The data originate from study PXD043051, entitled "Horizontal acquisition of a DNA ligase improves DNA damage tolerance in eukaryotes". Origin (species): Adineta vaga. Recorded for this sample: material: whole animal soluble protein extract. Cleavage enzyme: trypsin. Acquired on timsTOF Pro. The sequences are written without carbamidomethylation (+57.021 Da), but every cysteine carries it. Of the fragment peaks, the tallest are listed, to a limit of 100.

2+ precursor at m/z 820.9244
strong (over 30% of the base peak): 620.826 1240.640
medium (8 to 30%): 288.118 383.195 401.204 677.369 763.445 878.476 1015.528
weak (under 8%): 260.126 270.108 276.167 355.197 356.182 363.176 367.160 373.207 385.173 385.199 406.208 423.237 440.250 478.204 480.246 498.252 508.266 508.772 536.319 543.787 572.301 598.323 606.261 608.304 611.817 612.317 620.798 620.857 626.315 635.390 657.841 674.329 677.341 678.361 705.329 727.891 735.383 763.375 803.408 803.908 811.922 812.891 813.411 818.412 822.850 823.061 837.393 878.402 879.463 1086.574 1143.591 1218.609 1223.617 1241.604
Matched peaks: a3 (260.126), b3-H2O (270.108), y2 (276.167), b3 (288.118), int PGAH (363.176), a4 (373.207), b4-H2O (383.195), b4 (401.204), y3-NH3 (406.208), y3 (423.237), int PGAHD (478.204), b5-H2O (480.246), b5 (498.252), y8 2+ (508.266), y4 (536.319), y9 2+ (543.787), y10 2+ (572.301), a7 (598.323), int PGAHDQ (606.261), b7-H2O (608.304), y11-H2O 2+ (611.817), y11-NH3 2+ (612.317), y11 2+ (620.826), b7 (626.315), y5 (635.390), b13-H2O 2+ (674.329), y12 2+ (677.369), y13 2+ (727.891), a8 (735.383), b8 (763.375), y6 (763.445), p-H2O 2+ (811.922), b9 (878.402), y7 (878.476), y8 (1015.528), y9 (1086.574), y10 (1143.591), b12 (1218.609), y11-NH3 (1223.617), y11 (1240.640)
Interpretation: GETIPGAHDQVIFTR
Reliability: 99%
Alternative assignments: nothing close
Theoretical neutral mass: 1639.8318 Da; Explained intensity: 87%; Cleavages seen: 12 of 14; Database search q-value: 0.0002; Observed mass: 1639.834 Da; Specificity: one end was not made by the enzyme; Order taken from the database: G1-E2, T14-R15